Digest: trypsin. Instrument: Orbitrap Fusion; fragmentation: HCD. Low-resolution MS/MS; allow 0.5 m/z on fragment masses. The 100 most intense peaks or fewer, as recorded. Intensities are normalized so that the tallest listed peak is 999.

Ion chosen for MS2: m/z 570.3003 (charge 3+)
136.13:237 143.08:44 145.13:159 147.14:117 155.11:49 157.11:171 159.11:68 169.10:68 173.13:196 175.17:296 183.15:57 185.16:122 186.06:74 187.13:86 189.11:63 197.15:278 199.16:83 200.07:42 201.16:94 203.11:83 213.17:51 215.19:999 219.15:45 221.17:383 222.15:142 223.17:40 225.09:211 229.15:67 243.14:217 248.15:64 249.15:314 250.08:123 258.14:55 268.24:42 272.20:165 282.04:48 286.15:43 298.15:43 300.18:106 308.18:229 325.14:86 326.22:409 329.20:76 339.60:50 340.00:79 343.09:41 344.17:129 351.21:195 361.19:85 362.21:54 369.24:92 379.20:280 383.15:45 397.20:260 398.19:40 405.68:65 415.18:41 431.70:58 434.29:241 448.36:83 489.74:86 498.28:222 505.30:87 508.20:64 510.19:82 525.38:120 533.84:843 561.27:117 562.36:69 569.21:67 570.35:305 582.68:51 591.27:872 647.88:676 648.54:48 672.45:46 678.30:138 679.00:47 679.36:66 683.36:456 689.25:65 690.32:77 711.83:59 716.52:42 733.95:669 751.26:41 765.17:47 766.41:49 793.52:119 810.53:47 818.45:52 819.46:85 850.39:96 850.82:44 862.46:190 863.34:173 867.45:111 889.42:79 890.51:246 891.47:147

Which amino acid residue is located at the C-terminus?
Arginine (R)

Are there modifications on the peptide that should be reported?
Negative.

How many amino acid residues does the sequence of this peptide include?
It has 16 residues.

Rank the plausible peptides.
ELTALDAQGPSTPRPR
Match confidence: near certain, 99%

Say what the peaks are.
157.11 y1-H2O+ | 175.17 y1+ | 215.19 a2+ | 225.09 b2-H2O+ | 243.14 b2+ | 272.20 y2+ | 326.22 b3-H2O+ | 344.17 b3+ | 397.20 b4-H2O+ | 398.19 b4-H2O+ isotope | 415.18 b4+ | 434.29 y8++ | 498.28 y9++ | 510.19 b5-H2O+ | 525.38 y4+ | 533.84 y10++ | 591.27 y11++ | 647.88 y12++ | 683.36 y13++ | 733.95 y14++ | 793.52 y7-NH3+ | 810.53 y7+ | 867.45 y8+

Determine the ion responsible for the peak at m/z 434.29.
mz=434.29; ion=y8++; description=the last 8 residues (GPSTPRPR), charge 2+